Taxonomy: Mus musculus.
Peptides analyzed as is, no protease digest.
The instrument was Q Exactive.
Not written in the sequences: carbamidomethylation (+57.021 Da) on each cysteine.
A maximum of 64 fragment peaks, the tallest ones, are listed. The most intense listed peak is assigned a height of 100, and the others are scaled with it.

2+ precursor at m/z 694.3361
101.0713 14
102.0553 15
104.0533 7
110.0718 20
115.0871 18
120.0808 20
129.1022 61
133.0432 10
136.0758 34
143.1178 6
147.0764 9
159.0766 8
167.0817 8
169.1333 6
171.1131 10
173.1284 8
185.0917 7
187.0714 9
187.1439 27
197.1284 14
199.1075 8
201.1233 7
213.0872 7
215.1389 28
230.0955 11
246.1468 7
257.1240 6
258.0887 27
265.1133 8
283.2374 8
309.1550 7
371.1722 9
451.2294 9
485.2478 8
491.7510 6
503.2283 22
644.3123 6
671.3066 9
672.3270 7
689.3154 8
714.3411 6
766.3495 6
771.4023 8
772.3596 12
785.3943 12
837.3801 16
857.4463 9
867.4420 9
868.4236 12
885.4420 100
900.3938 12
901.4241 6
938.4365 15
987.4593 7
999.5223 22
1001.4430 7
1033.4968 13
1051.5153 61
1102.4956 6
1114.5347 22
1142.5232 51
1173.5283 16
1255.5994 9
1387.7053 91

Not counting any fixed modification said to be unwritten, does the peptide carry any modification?
No, there is none to report.

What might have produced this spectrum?
LTADDRVNPCIGG 0.99

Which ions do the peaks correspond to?
mz,ion
885.44,b8
1142.52,b10
215.14,b2
187.14,a2
503.23,y5
1114.53,a10
1173.53,y11
197.13,b2-H2O
868.42,b8-NH3
133.04,imm(C(cam))
371.17,int PCI
1255.60,b11
857.45,a8
867.44,b8-H2O
771.40,b7
485.25,int DRVN
672.33,b6
987.46,y9
246.15,y3
491.75,b9++
1102.50,y10

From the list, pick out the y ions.
y3, y5, y9, y10 and y11.

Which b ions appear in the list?
b2, b6, b7, b8, b9, b10 and b11.

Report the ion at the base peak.
m/z 885.4420: b8, the first 8 residues (LTADDRVN), charge 1+.